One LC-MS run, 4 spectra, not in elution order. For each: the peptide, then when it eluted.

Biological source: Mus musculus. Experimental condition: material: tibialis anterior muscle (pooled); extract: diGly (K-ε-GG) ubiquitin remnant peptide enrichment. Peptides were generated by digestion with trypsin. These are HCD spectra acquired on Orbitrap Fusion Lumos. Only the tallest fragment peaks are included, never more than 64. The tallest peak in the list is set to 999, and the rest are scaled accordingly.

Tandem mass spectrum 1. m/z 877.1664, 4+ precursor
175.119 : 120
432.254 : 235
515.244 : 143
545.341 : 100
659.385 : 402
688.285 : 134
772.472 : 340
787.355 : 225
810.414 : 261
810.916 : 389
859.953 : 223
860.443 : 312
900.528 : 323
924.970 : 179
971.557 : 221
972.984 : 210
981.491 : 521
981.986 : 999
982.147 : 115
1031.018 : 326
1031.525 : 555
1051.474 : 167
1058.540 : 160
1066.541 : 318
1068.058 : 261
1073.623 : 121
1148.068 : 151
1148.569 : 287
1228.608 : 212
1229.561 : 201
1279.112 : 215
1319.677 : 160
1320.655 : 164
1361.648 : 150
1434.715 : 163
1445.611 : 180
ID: VDKGDSGQYTC[+57.0215]YAVNEVGKDSC[+57.0215]TAQLNIKER, 0.99
Peak labels: y1 175.119 | y3 432.254 | y4 545.341 | y5 659.385 | y6 772.472 | y7 900.528 | y8 971.557 | y11 1319.677 | y12 1434.715 | y14++ 810.414 | y15++ 859.953 | y17++ 981.491 | y18++ 1031.018 | y19++ 1066.541 | y20++ 1148.068 | b5 515.244 | b8 787.355 | b10 1051.474 | b13 1445.611 | y17-NH3++ 972.984 | y14++ 13C 810.916 | y17++ 13C 981.986 | y18++ 13C 1031.525 | y20++ 13C 1148.569
RT: 42.2 min

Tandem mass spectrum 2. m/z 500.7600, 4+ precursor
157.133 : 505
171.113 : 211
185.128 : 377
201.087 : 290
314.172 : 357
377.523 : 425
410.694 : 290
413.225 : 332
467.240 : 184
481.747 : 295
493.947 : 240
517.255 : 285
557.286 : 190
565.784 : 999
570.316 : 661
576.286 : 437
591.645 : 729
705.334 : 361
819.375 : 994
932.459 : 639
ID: LAELK[+114.0429]SNPTLNEYHTR, 0.99
Peak labels: y3 413.225 | y4 576.286 | y5 705.334 | y6 819.375 | y7 932.459 | y8++ 517.255 | y9++ 565.784 | y9+++ 377.523 | b2 185.128 | b3 314.172 | a2 157.133 | internal AE 201.087
RT: 35.4 min

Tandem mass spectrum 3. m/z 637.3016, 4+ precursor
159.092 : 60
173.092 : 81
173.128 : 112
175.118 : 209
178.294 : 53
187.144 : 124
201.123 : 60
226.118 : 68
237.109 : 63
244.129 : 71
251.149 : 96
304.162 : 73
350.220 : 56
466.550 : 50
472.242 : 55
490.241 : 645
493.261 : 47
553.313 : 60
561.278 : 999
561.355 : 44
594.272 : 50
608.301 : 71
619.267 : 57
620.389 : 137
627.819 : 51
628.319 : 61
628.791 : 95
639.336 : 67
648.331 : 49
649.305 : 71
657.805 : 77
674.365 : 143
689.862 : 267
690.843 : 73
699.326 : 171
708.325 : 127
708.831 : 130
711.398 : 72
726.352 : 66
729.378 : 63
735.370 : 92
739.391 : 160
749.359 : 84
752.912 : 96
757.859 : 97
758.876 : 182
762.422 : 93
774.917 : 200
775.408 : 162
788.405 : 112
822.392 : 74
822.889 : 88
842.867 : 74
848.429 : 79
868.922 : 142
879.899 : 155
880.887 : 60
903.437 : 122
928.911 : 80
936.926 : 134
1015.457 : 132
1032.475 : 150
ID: DKLDKYFM[+15.9949]EQTVEDNLAWER, 0.99
Peak labels: y1 175.118 | y2 304.162 | y3 490.241 | y4 561.278 | y5 674.365 | y6 788.405 | y7 903.437 | y8 1032.475 | b2 244.129 | b4 472.242 | b10++ 657.805 | b11++ 708.325 | b12++ 757.859 | b13++ 822.392 | b14++ 879.899 | b15++ 936.926 | y3-NH3++ 237.109 | y8-NH3 1015.457 | b2-H2O 226.118 | b11-H2O++ 699.326 | b12-NH3++ 749.359 | internal TV-CO 173.128 | internal TV 201.123 | W immonium 159.092 | b11++ 13C 708.831 | b13++ 13C 822.889
RT: 53.3 min

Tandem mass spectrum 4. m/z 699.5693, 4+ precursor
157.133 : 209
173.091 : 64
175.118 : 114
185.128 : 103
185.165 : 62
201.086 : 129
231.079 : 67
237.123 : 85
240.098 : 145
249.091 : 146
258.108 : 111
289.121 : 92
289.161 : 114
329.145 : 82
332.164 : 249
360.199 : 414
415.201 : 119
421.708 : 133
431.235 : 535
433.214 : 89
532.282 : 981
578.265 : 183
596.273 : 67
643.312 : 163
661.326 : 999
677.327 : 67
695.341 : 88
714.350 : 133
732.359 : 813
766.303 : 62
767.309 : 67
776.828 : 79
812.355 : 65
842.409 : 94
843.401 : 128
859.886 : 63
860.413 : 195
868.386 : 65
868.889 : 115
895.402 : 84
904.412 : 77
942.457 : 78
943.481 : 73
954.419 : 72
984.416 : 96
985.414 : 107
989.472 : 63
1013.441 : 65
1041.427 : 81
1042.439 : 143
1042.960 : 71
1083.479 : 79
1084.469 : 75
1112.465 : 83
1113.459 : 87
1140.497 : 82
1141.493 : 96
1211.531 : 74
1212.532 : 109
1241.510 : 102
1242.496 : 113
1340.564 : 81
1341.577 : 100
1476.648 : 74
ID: AIM[+15.9949]TYVSC[+57.0215]FYHAFAGAEQAETAANR, 0.99
Peak labels: y1 175.118 | y2 289.161 | y3 360.199 | y4 431.235 | y5 532.282 | y6 661.326 | y7 732.359 | y8 860.413 | y9 989.472 | b2 185.128 | b3 332.164 | b4 433.214 | b5 596.273 | b6 695.341 | b15++ 868.386 | y6-H2O 643.312 | y7-H2O 714.350 | y8-H2O 842.409 | y8-NH3 843.401 | y8-H2O++ 421.708 | y19-NH3++ 1042.439 | b4-H2O 415.201 | b5-H2O 578.265 | b6-H2O 677.327 | a2 157.133 | internal TA 173.091 | internal AE 201.086 | internal M[+15.9949]T-H2O 231.079 | internal EQ-H2O 240.098 | internal M[+15.9949]T 249.091 | internal EQ 258.108 | internal AEQ 329.145 | b15++ 13C 868.889
RT: 64.9 min